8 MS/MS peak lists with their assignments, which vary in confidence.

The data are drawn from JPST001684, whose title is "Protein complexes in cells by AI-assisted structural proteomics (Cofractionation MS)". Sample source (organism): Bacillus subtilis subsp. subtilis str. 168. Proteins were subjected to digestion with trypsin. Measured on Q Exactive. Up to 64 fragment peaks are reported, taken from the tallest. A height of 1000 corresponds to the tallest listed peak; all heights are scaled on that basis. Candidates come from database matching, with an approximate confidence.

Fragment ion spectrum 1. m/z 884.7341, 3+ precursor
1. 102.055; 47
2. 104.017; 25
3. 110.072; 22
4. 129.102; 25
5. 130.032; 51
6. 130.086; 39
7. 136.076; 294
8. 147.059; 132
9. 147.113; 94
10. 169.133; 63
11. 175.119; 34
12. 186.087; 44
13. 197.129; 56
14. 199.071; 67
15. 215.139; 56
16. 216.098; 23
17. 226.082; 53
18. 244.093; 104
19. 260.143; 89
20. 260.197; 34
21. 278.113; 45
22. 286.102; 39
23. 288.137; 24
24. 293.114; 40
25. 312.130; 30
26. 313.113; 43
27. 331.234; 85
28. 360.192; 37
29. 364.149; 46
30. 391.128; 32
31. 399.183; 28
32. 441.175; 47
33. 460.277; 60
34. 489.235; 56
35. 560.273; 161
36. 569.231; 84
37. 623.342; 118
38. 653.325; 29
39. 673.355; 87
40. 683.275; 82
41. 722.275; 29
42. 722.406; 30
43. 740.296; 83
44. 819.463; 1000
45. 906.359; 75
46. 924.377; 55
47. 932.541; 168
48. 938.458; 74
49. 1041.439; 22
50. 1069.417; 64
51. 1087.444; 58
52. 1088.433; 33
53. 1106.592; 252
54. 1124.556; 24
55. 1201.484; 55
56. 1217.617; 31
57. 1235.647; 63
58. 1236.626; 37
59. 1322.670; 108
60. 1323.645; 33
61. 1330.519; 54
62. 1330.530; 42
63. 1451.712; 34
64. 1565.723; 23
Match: SSHEQNGPSYNESEC[+71.0371]LPVYEAIK - 90%
From protein: Putative amidohydrolase YtcJ (ytcJ, O34355); Residues: 446-468
Ions assigned: 102.055 [imm(E)] | 110.072 [imm(H)] | 129.102 [y1-H2O+] | 130.086 [y1-NH3+] | 136.076 [imm(Y)] | 147.113 [y1+] | 169.133 [internal PV-CO] | 197.129 [internal PV] | 216.098 [internal NE-CO] | 226.082 [internal NE-H2O] | 244.093 [internal NE] | 260.143 [internal C[+71.0371]L-CO] | 260.197 [y2+] | 278.113 [internal YN] | 288.137 [internal C[+71.0371]L] | 293.114 [internal YE] | 312.130 [b3+] | 331.234 [y3+] | 360.192 [internal PVY] | 364.149 [internal YEA] | 391.128 [internal SEC[+71.0371]] | 441.175 [b4+] | 460.277 [y4+] | 489.235 [internal PVYE] | 560.273 [internal PVYEA] | 569.231 [b5+] | 623.342 [y5+] | 653.325 [y11-NH3++] | 673.355 [internal PVYEAI] | 683.275 [b6+] | 722.406 [y6+] | 740.296 [b7+] | 819.463 [y7+] | 924.377 [b9+] | 932.541 [y8+] | 1087.444 [b10+] | 1106.592 [y9+] | 1201.484 [b11+] | 1217.617 [y10-H2O+] | 1235.647 [y10+] | 1322.670 [y11+] | 1330.530 [b12+] | 1451.712 [y12+]

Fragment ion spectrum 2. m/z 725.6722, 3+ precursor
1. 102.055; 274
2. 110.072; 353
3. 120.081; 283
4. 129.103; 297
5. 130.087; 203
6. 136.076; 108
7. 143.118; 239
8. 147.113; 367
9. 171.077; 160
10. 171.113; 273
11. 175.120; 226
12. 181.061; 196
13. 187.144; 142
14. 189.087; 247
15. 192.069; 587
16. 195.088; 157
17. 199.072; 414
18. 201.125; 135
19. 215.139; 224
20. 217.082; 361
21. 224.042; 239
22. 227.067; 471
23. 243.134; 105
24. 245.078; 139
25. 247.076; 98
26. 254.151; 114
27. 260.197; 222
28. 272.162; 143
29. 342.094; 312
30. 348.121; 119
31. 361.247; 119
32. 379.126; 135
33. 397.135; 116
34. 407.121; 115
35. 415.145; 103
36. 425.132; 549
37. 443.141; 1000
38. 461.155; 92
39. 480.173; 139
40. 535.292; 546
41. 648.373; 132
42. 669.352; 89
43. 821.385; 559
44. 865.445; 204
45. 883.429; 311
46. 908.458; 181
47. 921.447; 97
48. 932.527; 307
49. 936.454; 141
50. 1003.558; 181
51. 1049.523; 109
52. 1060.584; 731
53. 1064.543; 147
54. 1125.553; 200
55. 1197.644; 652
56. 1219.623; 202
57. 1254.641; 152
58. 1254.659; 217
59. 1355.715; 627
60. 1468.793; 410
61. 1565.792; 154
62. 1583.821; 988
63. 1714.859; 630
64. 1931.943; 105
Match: EDDTMDITGHGAGNLIC[+71.0371]TLK - 90%
From protein: Uncharacterized protein YqjE (yqjE, P54542); Residues: 44-63
Ions assigned: 102.055 [a1+] | 110.072 [imm(H)] | 129.103 [y1-H2O+] | 130.087 [y1-NH3+] | 147.113 [y1+] | 187.144 [internal IT-CO] | 195.088 [internal GH] | 215.139 [internal IT] | 217.082 [a2+] | 227.067 [b2-H2O+] | 245.078 [b2+] | 247.076 [internal MD] | 254.151 [internal ITG-H2O] | 260.197 [y2+] | 272.162 [internal ITG] | 342.094 [b3-H2O+] | 348.121 [internal DTM] | 361.247 [y3+] | 443.141 [b4-H2O+] | 461.155 [b4+] | 535.292 [y4+] | 648.373 [y5+] | 669.352 [y13-H2O++] | 908.458 [y17++] | 932.527 [y8+] | 1003.558 [y9+] | 1060.584 [y10+] | 1197.644 [y11+] | 1254.659 [y12+] | 1355.715 [y13+] | 1468.793 [y14+] | 1565.792 [y15-H2O+] | 1583.821 [y15+] | 1714.859 [y16+]

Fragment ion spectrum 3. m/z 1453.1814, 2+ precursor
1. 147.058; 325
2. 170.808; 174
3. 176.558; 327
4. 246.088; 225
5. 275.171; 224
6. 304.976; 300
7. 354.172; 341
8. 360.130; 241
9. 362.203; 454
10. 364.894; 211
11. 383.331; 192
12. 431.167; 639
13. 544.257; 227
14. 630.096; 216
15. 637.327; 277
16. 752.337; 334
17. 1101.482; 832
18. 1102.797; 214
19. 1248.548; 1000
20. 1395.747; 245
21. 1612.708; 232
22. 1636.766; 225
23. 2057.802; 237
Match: VNC[+71.0371]AALSENLLESELFGYEDGAFSGAK - 60%
Ions assigned: 275.171 [y3+] | 360.130 [internal NC[+71.0371]A] | 362.203 [y4+] | 431.167 [internal NC[+71.0371]AA] | 637.327 [y7+] | 1101.482 [y11+] | 1248.548 [y12+]

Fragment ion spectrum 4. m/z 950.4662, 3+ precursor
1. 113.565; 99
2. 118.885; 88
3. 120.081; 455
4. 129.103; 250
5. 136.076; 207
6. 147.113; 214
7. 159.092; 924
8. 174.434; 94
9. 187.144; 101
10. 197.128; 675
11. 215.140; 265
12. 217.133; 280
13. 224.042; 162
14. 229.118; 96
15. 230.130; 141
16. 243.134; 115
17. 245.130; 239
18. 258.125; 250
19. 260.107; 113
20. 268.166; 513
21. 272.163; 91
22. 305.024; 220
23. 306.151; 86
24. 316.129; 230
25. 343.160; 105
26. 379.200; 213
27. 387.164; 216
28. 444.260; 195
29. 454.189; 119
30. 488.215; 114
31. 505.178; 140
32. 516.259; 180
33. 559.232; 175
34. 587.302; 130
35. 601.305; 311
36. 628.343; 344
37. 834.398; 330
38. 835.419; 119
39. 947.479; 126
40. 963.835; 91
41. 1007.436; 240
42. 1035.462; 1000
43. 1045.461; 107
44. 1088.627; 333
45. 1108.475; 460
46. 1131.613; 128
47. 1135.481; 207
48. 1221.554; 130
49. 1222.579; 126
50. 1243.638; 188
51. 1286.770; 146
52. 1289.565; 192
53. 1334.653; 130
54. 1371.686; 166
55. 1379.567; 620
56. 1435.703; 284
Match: LTAWELMQGGIDVTLITDSM(+15.99)AAHTMK - 90%
From protein: Methylthioribose-1-phosphate isomerase (mtnA, O31662); Residues: 203-228
Ions assigned: 129.103 [y1-H2O+] | 147.113 [y1+] | 159.092 [imm(W)] | 187.144 [a2+] | 197.128 [b2-H2O+] | 215.140 [b2+] | 268.166 [b3-H2O+] | 343.160 [internal GGID] | 379.200 [y3+] | 488.215 [internal TAWE] | 516.259 [y4+] | 587.302 [y5+] | 601.305 [b5+] | 1007.436 [y9+] | 1108.475 [y10+] | 1221.554 [y11+] | 1334.653 [y12+] | 1435.703 [y13+]

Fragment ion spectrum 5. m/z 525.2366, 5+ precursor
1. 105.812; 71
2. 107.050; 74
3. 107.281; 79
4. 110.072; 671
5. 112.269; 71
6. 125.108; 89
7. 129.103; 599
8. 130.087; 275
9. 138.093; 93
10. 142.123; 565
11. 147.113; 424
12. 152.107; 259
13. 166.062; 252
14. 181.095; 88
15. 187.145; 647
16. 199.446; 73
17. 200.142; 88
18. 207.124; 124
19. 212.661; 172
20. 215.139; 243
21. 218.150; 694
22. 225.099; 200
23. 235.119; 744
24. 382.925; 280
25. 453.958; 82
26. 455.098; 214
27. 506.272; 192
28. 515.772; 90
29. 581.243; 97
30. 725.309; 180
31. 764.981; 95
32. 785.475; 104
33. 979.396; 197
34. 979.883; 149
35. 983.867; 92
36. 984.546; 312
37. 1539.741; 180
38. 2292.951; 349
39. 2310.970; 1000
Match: LTPHSSDDDDSSYRGREEVEEAK - 90%
From protein: 2-oxoisovalerate dehydrogenase subunit alpha (bfmBAA, P37940); Residues: 249-271
Ions assigned: 110.072 [imm(H)] | 129.103 [y1-H2O+] | 130.087 [y1-NH3+] | 147.113 [y1+] | 187.145 [a2+] | 207.124 [internal PH-CO] | 215.139 [b2+] | 218.150 [y2+] | 225.099 [internal HS] | 235.119 [internal PH] | 725.309 [y19+++] | 1539.741 [y13+] | 2292.951 [y20-H2O+] | 2310.970 [y20+]

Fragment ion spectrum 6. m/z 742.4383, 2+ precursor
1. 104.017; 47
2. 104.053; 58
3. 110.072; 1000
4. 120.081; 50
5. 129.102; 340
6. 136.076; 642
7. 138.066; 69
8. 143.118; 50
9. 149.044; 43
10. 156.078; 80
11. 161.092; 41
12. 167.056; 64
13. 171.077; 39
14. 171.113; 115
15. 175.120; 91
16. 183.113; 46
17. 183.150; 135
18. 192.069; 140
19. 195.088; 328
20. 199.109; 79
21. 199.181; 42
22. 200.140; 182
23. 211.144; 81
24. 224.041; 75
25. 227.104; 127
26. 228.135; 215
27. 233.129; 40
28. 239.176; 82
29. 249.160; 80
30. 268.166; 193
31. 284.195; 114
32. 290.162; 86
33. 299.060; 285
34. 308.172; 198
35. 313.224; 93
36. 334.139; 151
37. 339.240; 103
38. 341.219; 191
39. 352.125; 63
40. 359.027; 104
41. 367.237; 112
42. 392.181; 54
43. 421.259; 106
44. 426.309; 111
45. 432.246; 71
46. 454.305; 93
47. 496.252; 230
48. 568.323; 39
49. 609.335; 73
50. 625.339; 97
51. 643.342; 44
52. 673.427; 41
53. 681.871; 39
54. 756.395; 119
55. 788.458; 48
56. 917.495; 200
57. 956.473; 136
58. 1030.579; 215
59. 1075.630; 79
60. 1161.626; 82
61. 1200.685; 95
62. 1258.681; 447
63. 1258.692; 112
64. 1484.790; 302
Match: LGLGLIEDIKGVEK - 90%
From protein: Phosphopentomutase (drm, P46353); Residues: 54-67
Ions assigned: 129.102 [y1-H2O+] | 143.118 [a2+] | 171.113 [b2+] | 284.195 [b3+] | 313.224 [a4+] | 341.219 [b4+] | 426.309 [a5+] | 432.246 [y4+] | 454.305 [b5+] | 673.427 [y6+] | 788.458 [y7+] | 917.495 [y8+] | 1030.579 [y9+] | 1200.685 [y11+]

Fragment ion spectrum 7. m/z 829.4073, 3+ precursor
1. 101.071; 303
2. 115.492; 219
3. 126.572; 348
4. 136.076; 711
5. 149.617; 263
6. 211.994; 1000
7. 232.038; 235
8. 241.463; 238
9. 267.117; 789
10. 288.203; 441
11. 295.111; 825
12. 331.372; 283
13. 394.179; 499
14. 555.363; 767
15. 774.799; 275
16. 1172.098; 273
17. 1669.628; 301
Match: MYVLQQLEDAQTSYNM(+15.99)PAVLR - 60%
Ions assigned: 101.071 [imm(Q)] | 136.076 [imm(Y)] | 267.117 [a2+] | 288.203 [y2+] | 295.111 [b2+] | 394.179 [b3+] | 555.363 [y5+]

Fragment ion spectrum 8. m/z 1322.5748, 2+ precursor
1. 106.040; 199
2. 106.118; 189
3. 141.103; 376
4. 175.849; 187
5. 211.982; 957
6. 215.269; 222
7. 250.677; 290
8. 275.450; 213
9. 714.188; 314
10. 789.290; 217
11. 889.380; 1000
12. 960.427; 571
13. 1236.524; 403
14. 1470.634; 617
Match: IWEEAEC[+71.0371]EIAYFEAPEEETER - 60%
Ions assigned: 889.380 [y7+] | 960.427 [y8+] | 1236.524 [y10+] | 1470.634 [y12+]